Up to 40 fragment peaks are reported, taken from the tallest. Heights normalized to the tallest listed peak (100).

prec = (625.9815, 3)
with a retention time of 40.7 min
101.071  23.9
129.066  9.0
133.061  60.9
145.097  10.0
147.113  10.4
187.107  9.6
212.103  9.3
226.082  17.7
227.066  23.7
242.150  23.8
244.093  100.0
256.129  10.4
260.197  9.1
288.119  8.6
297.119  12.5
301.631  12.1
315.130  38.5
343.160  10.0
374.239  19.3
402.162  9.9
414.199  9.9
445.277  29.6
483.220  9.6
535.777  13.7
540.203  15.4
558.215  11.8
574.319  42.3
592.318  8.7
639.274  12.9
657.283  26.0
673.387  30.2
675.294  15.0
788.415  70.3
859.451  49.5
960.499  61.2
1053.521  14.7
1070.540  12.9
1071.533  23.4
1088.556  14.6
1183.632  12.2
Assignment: DQASSSVLQTADVEANLK - secure
PTMs: none
Elemental formula: C77H130N22O32
Monoisotopic mass: 1874.9222 Da
Error: +0.3 ppm
Bond coverage: 14 of 17
Specificity: one end was not made by the enzyme
Order taken from the database: D1-Q2, S5-V7
Labelled peaks: 244.09 [b2+] | 788.42 [y7+] | 960.50 [y9+] | 859.45 [y8+] | 574.32 [y5+] | 315.13 [b3+] | 673.39 [y6+] | 445.28 [y4+] | 657.28 [b7-H2O+] | 101.07 [immonium Q] | 242.15 [internal-LQ] | 227.07 [b2-NH3+] | 1071.53 [y10-NH3+] | 374.24 [y3+] | 226.08 [b2-H2O+] | 675.29 [b7+] | 1088.56 [y10+] | 535.78 [y10-H2O++] | 1070.54 [y10-H2O+] | 297.12 [b3-H2O+] | 1183.63 [y11-H2O+] | 558.22 [b6-H2O+] | 147.11 [y1+] | 402.16 [b4+] | 414.20 [internal-VEAN] | 187.11 [internal-SV] | 260.20 [y2+] | 592.32 [y11-H2O++] | 288.12 [internal-TAD]

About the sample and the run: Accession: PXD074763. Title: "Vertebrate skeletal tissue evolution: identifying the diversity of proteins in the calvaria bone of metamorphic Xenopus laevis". The biological source of the sample is Xenopus laevis. Digestion enzyme: trypsin. Setup: Q Exactive HF-X, HCD.